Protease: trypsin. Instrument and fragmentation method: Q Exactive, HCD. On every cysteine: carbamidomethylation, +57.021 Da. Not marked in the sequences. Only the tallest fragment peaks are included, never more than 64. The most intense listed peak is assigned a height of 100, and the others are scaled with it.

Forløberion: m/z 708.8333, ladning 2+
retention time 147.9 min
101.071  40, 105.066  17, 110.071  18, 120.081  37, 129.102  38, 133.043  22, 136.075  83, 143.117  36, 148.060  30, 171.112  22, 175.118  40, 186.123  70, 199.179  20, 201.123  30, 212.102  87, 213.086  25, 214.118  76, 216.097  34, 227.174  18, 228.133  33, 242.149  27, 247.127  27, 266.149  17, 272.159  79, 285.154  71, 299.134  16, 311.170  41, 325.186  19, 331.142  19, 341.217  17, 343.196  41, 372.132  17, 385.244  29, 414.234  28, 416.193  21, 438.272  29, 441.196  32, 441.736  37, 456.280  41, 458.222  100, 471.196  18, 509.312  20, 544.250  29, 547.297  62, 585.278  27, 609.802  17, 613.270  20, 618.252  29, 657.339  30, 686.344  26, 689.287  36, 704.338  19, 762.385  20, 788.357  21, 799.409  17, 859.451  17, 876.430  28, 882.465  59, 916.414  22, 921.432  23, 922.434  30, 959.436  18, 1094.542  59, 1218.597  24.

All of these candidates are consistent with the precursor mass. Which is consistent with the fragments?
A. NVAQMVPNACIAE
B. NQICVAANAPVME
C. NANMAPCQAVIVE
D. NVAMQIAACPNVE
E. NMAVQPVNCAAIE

Candidate D. The b and y ion matches total 4 for A, 1 for B, 2 for C, 12 for D and 3 for E.

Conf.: very strong
Marked peaks: 101.071 -> immonium Q, 133.043 -> immonium C(cam), 148.060 -> y1, 186.123 -> a2, 214.118 -> b2, 247.127 -> y2, 285.154 -> b3, 311.170 -> internal PNV, 331.142 -> internal AMQ, 372.132 -> internal CPN, 416.193 -> b4, 441.196 -> y4-NH3, 458.222 -> y4, 471.196 -> internal CPNV, 544.250 -> b5, 618.252 -> y5, 657.339 -> b6, 689.287 -> y6, 799.409 -> b8, 959.436 -> b9